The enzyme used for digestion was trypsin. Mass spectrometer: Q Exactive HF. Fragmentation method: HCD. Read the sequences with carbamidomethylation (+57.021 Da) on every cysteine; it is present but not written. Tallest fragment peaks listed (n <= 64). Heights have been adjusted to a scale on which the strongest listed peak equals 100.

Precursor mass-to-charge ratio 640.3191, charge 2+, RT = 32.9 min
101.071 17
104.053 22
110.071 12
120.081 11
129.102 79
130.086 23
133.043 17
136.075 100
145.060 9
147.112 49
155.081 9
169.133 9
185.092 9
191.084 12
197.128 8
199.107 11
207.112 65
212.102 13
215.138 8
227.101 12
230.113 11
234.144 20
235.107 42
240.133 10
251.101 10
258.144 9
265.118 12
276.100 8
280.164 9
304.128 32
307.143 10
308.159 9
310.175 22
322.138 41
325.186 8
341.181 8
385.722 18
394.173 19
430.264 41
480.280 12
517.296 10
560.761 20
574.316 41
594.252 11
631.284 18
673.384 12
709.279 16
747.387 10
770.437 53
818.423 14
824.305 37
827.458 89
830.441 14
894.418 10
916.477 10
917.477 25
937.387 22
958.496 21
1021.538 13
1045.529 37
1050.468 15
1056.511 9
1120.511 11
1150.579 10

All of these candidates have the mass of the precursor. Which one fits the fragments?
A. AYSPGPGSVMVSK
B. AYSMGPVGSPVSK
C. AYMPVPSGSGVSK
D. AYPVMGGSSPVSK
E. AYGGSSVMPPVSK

(B)
A count of matched b and y ions gives 6 for A, 13 for B, 4 for C, 6 for D and 5 for E.

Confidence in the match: 99%
Labelled peaks: 104.053 M immonium, 129.102 y1-H2O, 130.086 y1-NH3, 136.075 Y immonium, 145.060 internal GS, 147.112 y1, 155.081 internal GP, 169.133 internal PV-CO, 185.092 internal SP, 197.128 internal PV, 207.112 a2, 234.144 y2, 235.107 b2, 251.101 internal YS, 276.100 internal SMG, 304.128 b3-H2O, 322.138 b3, 341.181 internal PVGS, 385.722 y8^2+, 430.264 y4, 517.296 y5, 574.316 y6, 673.384 y7, 770.437 y8, 827.458 y9, 958.496 y10, 1045.529 y11